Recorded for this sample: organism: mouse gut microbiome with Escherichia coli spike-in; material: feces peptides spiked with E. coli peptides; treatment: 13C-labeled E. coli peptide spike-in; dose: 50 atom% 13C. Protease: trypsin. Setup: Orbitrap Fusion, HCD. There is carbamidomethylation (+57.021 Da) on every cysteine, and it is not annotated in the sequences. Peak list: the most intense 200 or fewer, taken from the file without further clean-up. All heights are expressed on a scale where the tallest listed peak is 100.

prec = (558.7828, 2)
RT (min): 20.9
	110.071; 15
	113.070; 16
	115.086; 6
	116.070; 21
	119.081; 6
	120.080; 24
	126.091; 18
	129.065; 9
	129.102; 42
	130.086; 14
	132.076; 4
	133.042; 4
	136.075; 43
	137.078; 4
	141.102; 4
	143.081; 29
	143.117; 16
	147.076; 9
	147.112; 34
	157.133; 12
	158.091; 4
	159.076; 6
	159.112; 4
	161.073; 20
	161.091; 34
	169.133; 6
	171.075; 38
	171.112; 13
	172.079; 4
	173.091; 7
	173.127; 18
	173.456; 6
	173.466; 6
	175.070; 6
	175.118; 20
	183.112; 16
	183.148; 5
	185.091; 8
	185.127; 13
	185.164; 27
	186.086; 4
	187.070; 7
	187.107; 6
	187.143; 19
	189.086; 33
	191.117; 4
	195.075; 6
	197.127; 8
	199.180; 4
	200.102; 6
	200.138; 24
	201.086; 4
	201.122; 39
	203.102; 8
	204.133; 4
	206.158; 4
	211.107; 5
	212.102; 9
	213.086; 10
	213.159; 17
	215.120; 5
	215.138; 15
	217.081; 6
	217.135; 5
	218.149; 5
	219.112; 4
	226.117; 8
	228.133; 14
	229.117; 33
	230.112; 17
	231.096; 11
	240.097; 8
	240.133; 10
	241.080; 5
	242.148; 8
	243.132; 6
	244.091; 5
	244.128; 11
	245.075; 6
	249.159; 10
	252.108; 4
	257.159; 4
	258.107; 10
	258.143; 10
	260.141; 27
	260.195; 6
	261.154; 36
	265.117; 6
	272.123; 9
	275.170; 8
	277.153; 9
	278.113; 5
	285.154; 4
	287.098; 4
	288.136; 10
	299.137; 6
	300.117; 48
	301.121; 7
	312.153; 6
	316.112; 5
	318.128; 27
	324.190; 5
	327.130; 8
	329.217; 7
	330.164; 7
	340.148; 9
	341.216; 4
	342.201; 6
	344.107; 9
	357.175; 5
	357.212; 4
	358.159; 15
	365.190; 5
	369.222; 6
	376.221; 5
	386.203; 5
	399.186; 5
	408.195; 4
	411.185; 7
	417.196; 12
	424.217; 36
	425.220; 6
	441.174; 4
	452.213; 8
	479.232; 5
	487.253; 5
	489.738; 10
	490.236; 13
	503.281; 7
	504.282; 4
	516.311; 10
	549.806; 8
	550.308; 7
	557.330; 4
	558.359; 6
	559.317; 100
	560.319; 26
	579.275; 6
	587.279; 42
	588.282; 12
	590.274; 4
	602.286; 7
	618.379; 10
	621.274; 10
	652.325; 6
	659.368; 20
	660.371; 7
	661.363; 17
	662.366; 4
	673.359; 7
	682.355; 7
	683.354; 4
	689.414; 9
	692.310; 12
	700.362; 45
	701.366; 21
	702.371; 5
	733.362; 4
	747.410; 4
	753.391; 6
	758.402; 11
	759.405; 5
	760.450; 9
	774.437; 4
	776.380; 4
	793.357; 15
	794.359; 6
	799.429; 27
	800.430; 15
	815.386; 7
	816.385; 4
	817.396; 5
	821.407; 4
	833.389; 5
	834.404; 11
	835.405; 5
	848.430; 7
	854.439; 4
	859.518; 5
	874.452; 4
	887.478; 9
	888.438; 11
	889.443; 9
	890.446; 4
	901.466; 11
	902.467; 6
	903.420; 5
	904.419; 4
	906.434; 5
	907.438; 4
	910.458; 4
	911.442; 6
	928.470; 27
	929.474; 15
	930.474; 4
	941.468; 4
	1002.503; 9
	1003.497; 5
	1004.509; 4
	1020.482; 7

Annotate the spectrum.
147.112 is y1 +K | 261.154 is y2 +N | 424.217 is y3 +Y | 587.279 is y4 +Y | 700.362 is y5 +L | 799.429 is y6 +V | 928.470 is y7 +E | 189.086 is b2 +ST | 318.128 is b3 +E | 417.196 is b4 +V | 129.102 is y1-H2O | 130.086 is y1-NH3 | 244.128 is y2-NH3 | 910.458 is y7-H2O | 911.442 is y7-NH3 | 171.075 is b2-H2O | 300.117 is b3-H2O | 399.186 is b4-H2O | 161.091 is a2 | 312.153 is int TEV-H2O | 324.190 is int EVL-H2O | 330.164 is int TEV | 342.201 is int EVL | 376.221 is int VLY | 441.174 is int YYN | 136.075 is imm(Y) | 137.078 is imm(Y) isotope | 172.079 is b2-H2O isotope | 301.121 is b3-H2O isotope | 425.220 is y3 isotope | 588.282 is y4 isotope | 701.366 is y5 isotope | 702.371 is y5 2nd isotope | 800.430 is y6 isotope | 929.474 is y7 isotope | 930.474 is y7 2nd isotope

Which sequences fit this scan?
#1 STEVLYYNK [confident]

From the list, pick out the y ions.
y1, y2, y3, y4, y5, y6 and y7.

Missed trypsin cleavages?
No site was missed.